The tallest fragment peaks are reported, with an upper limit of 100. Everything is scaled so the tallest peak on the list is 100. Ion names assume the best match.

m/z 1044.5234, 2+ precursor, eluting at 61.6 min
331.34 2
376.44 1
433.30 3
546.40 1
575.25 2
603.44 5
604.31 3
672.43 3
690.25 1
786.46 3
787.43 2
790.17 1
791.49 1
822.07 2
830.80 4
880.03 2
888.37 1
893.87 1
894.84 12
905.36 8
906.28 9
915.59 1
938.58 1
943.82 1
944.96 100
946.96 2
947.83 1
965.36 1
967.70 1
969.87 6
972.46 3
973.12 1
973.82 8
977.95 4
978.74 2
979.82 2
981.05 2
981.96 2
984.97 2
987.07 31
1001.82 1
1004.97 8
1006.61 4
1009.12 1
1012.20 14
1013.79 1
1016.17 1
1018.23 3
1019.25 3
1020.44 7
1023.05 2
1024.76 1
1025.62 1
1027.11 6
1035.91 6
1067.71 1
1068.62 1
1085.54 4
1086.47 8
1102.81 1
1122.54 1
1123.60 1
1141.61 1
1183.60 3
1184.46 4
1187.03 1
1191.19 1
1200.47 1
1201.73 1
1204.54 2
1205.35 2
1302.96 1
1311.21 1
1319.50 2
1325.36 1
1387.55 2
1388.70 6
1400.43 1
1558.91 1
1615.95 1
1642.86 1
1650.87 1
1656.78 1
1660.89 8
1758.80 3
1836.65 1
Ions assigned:
433.30 y2
603.44 y4
1183.60 y9
1660.89 y13
331.34 b1
905.36 b6
786.46 y6-H3PO4
915.59 y7-H3PO4
972.46 y8-H3PO4
1085.54 y9-H3PO4
1387.55 b11-H3PO4
Sequence: (+229.16)-TPFNTDLGENS(+79.97)GIGK(+229.16) 0.99
Elemental formula: C82[13C]8H145N20[15N]2O32P
Calculated monoisotopic mass: 2087.0342 Da
Precursor error: -0.9 ppm
Backbone bonds with an ion: 5 of 14
Taxon: Homo sapiens

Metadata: The sample under study is from Homo sapiens. Cleaved with trypsin. The instrument in this experiment was Orbitrap Fusion Lumos; ions were fragmented by CID. Expect fragment mass errors of up to 0.5 m/z.